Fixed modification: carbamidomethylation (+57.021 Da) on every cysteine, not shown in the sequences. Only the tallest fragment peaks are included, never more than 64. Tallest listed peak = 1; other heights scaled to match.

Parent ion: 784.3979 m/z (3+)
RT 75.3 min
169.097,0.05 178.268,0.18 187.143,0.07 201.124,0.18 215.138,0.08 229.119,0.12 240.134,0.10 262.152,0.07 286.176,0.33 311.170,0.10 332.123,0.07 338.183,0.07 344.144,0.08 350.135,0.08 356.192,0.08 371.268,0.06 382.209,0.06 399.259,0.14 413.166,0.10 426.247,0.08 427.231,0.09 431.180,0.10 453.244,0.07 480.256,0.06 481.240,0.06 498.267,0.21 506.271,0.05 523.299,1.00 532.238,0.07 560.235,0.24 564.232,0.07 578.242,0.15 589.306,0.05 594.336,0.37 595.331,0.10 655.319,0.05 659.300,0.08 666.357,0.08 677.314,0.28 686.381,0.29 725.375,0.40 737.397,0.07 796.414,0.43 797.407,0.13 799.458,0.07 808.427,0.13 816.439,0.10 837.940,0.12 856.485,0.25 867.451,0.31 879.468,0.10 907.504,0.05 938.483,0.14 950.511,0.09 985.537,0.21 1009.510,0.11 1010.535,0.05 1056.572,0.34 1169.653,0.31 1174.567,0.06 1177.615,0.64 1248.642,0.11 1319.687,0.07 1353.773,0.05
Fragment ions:
169.097: internal AP
201.124: a2
229.119: b2
240.134: internal AAP
262.152: y5^2
311.170: internal AAPA
332.123: internal DSF-18
338.183: internal PSK(+43.01)-18
344.144: b3
350.135: internal DSF
356.192: internal PSK(+43.01)
382.209: internal PAAAA
413.166: b4-18
426.247: y4
427.231: internal PSK(+43.01)A
431.180: b4
453.244: internal PAAAAA
498.267: internal PSK(+43.01)AA
506.271: y5-17
523.299: y5
560.235: b5-18
578.242: b5
589.306: y13^2
594.336: y6
659.300: b6-18
677.314: b6
725.375: y7
737.397: y16-17^2
796.414: y8
837.940: y18^2
867.451: y9
938.483: y10
1009.510: y11
1174.567: b11
1177.615: y13
1248.642: y14
1319.687: y15
Possible identities:
  DIDSFVPSK(+43.01)AAPAAAAAMAPPGPR | 0.90
Chemical formula: C103H163N29O32S; Mass error: -0.9 ppm; Intensity explained: 64%; Backbone bonds with an ion: 16 of 23; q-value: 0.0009; Protein match: Dihydrolipoyllysine-residue acetyltransferase component of pyruvate dehydrogenase complex, mitochondrial (Dlat, Q8BMF4); Position in protein: 383-406; Precursor neutral mass: 2350.172 Da; Residues whose order the peaks leave open: D1-I2, P7-K9, P12-A13, P21-R24

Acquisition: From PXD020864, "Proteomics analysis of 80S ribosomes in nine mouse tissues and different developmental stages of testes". Sample organism: Mus musculus. The study profiles the protein composition of 80S monosomes purified from nine adult mouse tissues to look for tissue-specific ribosome heterogeneity. It also profiles testes at 1, 2, 3 and 4 weeks after birth to follow ribosome composition during testis development. Enzyme: trypsin. Fragmentation: HCD; instrument: Orbitrap Fusion Lumos.